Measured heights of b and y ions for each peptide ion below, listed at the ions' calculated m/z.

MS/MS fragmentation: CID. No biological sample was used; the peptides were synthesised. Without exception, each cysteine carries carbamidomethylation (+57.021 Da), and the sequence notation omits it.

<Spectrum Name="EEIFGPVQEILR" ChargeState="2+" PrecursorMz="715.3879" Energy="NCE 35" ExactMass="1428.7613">
<mz>259.092 288.203 372.177 379.232 401.287 427.758 456.269 519.245 529.803 530.330 576.266 586.345 650.867 658.388 673.319 757.457 772.388 854.509 900.446 911.531 1029.489 1058.599 1142.573 1171.683 1255.657</mz>
<intensity>7 5 12 1 5 3 5 8 53 53 9 31 1 16 1 1 3 50 3 100 2 49 3 5 4</intensity>
<assignment>"b_2" "y_2" "b_3" "y_6(2+)" "y_3" "y_7(2+)" "y_8(2+)" "b_4" "y_9(2+)" "y_4" "b_5" "y_10(2+)" "y_11(2+)" "y_5" "b_6" "y_6" "b_7" "y_7" "b_8" "y_8" "b_9" "y_9" "b_10" "y_10" "b_11"</assignment>
</Spectrum>

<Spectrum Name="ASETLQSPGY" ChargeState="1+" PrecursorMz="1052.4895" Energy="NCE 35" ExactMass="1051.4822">
<mz>336.155 389.167 423.187 502.251 551.246 630.309 664.330 717.341 765.378 814.394 871.416 894.420 981.452</mz>
<intensity>10 2 18 15 18 24 15 100 9 5 32 3 1</intensity>
<assignment>"y_3" "b_4" "y_4" "b_5" "y_5" "b_6" "y_6" "b_7" "y_7" "b_8" "b_9" "y_8" "y_9"</assignment>
</Spectrum>

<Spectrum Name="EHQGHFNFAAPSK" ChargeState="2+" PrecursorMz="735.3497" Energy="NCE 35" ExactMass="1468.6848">
<mz>234.145 267.109 331.198 368.662 395.167 402.235 441.229 452.189 473.272 499.217 509.759 534.736 538.270 570.255 589.248 602.299 618.781 620.340 662.297 670.828 850.359 881.452 997.427 1018.510 1068.465 1075.532 1139.502 1203.591 1236.554 1323.587</mz>
<intensity>7 22 91 1 15 29 1 4 13 1 6 3 1 9 14 34 5 19 7 89 7 35 8 21 18 58 100 35 1 4</intensity>
<assignment>"y_2" "b_2" "y_3" "b_6(2+)" "b_3" "y_4" "y_8(2+)" "b_4" "y_5" "b_8(2+)" "y_9(2+)" "b_9(2+)" "y_10(2+)" "b_10(2+)" "b_5" "y_11(2+)" "b_11(2+)" "y_6" "b_12(2+)" "y_12(2+)" "b_7" "y_8" "b_8" "y_9" "b_9" "y_10" "b_10" "y_11" "b_11" "b_12"</assignment>
</Spectrum>